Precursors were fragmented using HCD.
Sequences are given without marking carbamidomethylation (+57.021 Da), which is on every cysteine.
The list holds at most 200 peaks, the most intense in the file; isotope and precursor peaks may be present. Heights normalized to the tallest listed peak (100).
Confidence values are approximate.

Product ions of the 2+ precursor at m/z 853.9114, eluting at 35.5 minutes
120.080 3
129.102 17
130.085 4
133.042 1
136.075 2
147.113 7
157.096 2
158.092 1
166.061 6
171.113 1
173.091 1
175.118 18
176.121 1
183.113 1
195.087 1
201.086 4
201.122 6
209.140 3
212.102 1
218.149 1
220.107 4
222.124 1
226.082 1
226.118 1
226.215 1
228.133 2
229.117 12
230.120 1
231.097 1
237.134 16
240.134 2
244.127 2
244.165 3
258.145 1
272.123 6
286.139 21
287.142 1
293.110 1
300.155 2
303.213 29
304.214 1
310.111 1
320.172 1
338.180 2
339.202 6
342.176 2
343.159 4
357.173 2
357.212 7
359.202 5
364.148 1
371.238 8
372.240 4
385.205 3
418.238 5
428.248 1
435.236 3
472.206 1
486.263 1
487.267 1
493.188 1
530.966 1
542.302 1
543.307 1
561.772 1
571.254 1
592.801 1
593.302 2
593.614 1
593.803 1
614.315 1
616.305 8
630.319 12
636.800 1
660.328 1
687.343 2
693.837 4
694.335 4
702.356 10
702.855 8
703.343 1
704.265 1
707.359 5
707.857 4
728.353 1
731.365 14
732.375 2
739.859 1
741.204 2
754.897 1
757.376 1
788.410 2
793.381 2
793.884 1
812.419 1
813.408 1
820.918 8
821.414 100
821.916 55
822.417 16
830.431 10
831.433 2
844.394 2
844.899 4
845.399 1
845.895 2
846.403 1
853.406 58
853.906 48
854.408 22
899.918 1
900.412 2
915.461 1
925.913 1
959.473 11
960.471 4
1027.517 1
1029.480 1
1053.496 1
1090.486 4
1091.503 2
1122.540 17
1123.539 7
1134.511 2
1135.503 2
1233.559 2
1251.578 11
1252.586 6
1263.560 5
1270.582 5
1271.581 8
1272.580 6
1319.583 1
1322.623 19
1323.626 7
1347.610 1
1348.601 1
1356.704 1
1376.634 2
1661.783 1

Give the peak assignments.
175.118	y1 +R
303.213	y2 +K
418.238	y3 +D
630.319	y5 +PD
731.365	y6 +T
830.431	y7 +V
959.473	y8 +E
1122.540	y9 +Y
561.772	y9++
1251.578	y10 +E
1322.623	y11 +A
739.859	y13++ +GV
229.117	b2 +LD
286.139	b3 +G
385.205	b4 +V
158.092	y1-NH3
812.419	y7-H2O
813.408	y7-NH3
1233.559	y10-H2O
1271.581	b12-H2O
201.122	a2
258.145	a3
357.212	a4
844.899	p-H2O++
853.906	p++
129.102	GV-CO internal
157.096	GV internal
171.113	VA internal
173.091	AE-CO internal
201.086	AE internal
228.133	GVA internal
244.127	DK internal
272.123	DGV internal
293.110	EY internal
300.155	VAE internal
343.159	DGVA internal
357.173	GVAE internal
364.148	AEY internal
493.188	AEYE internal
136.075	Imm-Y
176.121	y1 iso1
230.120	b2 iso1
287.142	b3 iso1
304.214	y2 iso1
831.433	y7 iso1
845.399	p-H2O++ iso1
845.895	p-H2O++ iso2
846.403	p-H2O++ iso3
854.408	p++ iso1
960.471	y8 iso1
1123.539	y9 iso1
1252.586	y10 iso1
1272.580	b12-H2O iso1
1323.626	y11 iso1

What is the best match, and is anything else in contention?
  LDGVAEYEVTPDDKR: 99%